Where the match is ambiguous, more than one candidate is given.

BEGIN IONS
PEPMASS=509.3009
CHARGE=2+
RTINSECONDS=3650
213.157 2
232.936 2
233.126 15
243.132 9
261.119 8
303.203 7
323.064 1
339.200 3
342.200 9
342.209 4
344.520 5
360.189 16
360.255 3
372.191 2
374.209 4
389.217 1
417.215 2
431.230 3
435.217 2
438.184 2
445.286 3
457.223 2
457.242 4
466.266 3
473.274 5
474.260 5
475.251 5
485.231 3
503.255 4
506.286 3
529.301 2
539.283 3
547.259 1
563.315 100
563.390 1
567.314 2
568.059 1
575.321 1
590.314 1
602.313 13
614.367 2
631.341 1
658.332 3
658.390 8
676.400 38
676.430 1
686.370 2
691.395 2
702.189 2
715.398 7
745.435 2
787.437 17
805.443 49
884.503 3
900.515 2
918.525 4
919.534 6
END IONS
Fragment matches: 213.16 b(2); 243.13 int(LE); 303.20 y(3); 342.20 b(3); 360.19 int(PYV); 374.21 int(LPY); 466.27 y(4); 473.27 int(LPYV); 563.32 y(5); 676.40 y(6); 715.40 b(6); 787.44 y(7)-H2O; 805.44 y(7); 900.52 y(8)-H2O; 918.53 y(8)
Potential peptides: {"VLELPYVGK": 0.99}
Modified residues: none
Elemental formula: C49H80N10O13
Calculated monoisotopic mass: 1016.5906 Da
Error: -3.3 ppm
Bonds covered: 6 of 8
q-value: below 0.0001
Precursor neutral mass: 1016.587 Da
Order not fixed by the main ion series: V7-K9

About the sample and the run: Digestion protease: trypsin. MS/MS acquired on timsTOF Pro.